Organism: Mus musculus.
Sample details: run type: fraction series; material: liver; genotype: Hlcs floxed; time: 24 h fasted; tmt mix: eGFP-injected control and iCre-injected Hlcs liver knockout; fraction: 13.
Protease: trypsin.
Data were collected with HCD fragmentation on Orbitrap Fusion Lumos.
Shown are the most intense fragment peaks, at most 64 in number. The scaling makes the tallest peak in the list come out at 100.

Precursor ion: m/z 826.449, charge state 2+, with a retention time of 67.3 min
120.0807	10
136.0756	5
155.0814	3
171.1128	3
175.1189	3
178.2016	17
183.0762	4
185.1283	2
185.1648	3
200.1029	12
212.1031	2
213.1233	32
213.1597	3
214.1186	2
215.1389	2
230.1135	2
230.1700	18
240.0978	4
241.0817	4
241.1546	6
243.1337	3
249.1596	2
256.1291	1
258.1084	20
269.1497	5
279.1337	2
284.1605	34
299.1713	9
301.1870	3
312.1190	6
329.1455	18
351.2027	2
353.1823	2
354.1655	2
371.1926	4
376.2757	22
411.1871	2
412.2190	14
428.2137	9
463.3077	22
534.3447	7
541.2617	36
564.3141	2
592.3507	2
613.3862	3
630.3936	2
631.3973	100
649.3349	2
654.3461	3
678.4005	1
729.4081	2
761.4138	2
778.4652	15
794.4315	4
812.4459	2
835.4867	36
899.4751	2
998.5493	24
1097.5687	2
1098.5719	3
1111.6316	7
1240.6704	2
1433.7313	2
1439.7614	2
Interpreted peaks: immonium F at 120.0807, immonium Y at 136.0756, int. VA at 171.1128, a2 at 185.1283, int. AQ at 200.1029, b2 at 213.1233, int. EL-CO at 215.1389, int. QE-CO at 230.1135, tag ion at 230.1700, int. QE-H2O at 240.0978, int. EL at 243.1337, int. PAS at 256.1291, int. QE at 258.1084, b3 at 284.1605, int. VAQ at 299.1713, int. AQE at 329.1455, int. QEL-H2O at 353.1823, int. QEL at 371.1926, y1 at 376.2757, b4 at 412.2190, int. VAQE at 428.2137, y2 at 463.3077, y3 at 534.3447, b5 at 541.2617, y4-H2O at 613.3862, y4 at 631.3973, b6 at 654.3461, y12-NH3^2 at 761.4138, y5 at 778.4652, y6 at 835.4867, y7 at 998.5493, y8 at 1111.6316, y9 at 1240.6704, y11 at 1439.7614
Proposed sequence: [+42.0106]-AVAQELYGFPASK[+229.1629]
P(correct): 99%
Modified residues: acetylation on the N-terminus and a TMT 6/10/11-plex tag on K13 | Elemental formula: C74[13C]4H119N16[15N]O22 | Calculated mass: 1650.8820 Da | Share of listed intensity explained: 83% | Bonds covered: 11 of 12 | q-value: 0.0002 | Precursor neutral mass: 1650.883 Da | Residues the ladder does not order: A1-V2